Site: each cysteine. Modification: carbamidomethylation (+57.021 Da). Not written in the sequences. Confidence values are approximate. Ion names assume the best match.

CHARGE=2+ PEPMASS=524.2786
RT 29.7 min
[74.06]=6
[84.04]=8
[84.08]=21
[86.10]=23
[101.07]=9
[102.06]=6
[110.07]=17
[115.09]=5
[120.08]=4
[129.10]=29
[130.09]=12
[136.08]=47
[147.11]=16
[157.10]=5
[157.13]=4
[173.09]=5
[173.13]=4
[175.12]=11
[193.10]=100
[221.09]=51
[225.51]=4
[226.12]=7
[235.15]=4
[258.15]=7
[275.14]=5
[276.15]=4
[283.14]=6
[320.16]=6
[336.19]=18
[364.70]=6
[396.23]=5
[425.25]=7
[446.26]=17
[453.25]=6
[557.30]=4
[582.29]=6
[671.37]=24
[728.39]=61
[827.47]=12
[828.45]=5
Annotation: 147.11 y1 +K, 276.15 y2 +E, 446.26 y4 +GL, 671.37 y6 +PQ, 336.19 y6²⁺, 728.39 y7 +G, 364.70 y7²⁺, 827.47 y8 +V, 221.09 b2 +GY, 320.16 b3 +V, 129.10 y1-H2O, 130.09 y1-NH3, 258.15 y2-H2O, 557.30 y5-NH3, 193.10 a2, 157.10 VG internal, 226.12 PQ internal, 283.14 GPQ internal, 396.23 PQGL internal, 84.04 immonium E-H2O, 84.08 immonium K-NH3, 86.10 immonium L/I, 101.07 immonium Q, 102.06 immonium E, 136.08 immonium Y
Putative peptide: GYVGPQGLEK - 99%
PTMs: none
Molecular formula: C47H74N12O15
Calculated monoisotopic mass: 1046.5397 Da
Share of listed intensity explained: 84%
Measured neutral mass: 1046.543 Da
Order not fixed by the main ion series: G1-Y2, P5-Q6, G7-L8

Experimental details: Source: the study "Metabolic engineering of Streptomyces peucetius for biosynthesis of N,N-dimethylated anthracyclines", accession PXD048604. The sample derives from Streptomyces peucetius subsp. caesius. Digestion of the proteins employed trypsin. The instrument in this experiment was Q Exactive HF; ions were fragmented by HCD.